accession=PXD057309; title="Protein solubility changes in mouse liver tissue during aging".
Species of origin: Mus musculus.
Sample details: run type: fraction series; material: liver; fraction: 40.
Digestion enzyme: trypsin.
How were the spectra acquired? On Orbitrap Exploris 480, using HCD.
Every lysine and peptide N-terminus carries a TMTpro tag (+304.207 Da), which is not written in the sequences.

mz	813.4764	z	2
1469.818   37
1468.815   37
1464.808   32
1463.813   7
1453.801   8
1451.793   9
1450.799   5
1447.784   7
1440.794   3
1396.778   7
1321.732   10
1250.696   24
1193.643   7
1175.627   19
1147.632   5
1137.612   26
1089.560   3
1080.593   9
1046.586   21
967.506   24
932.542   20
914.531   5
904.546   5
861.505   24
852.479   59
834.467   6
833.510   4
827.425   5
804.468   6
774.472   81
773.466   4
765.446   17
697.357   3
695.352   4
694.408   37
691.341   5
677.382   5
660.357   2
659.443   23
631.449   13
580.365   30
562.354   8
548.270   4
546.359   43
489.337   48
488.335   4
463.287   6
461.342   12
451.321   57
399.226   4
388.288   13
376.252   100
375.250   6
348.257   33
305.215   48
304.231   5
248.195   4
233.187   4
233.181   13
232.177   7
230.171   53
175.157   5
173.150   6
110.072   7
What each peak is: 451.321 -> y1 +K, 580.365 -> y2 +E, 694.408 -> y3 +N, 765.446 -> y4 +A, 852.479 -> y5 +S, 967.506 -> y6 +D, 1080.593 -> y7 +L, 1137.612 -> y8 +G, 1250.696 -> y9 +L, 376.252 -> b1 +A, 489.337 -> b2 +L, 546.359 -> b3 +G, 659.443 -> b4 +L, 774.472 -> b5 +D, 861.505 -> b6 +S, 932.542 -> b7 +A, 1046.586 -> b8 +N, 1175.627 -> b9 +E, 562.354 -> y2-H2O, 677.382 -> y3-NH3, 834.467 -> y5-H2O, 914.531 -> b7-H2O, 348.257 -> a1, 461.342 -> a2, 631.449 -> a4, 833.510 -> a6, 904.546 -> a7, 1147.632 -> a9, 804.468 -> precursor-H2O 2+, 399.226 -> LGLD internal, 305.215 -> cleaved tag
Top candidate: ALGLDSANEK (confidence 99%)
Mods: only the fixed ones
Matched intensity: 71%
Cleavages seen: 9 of 9
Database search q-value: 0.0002
Source protein: Peptidyl-prolyl cis-trans isomerase FKBP5 (Fkbp5, Q64378)
Protein's organism: Mus musculus
Observed mass: 1624.938 Da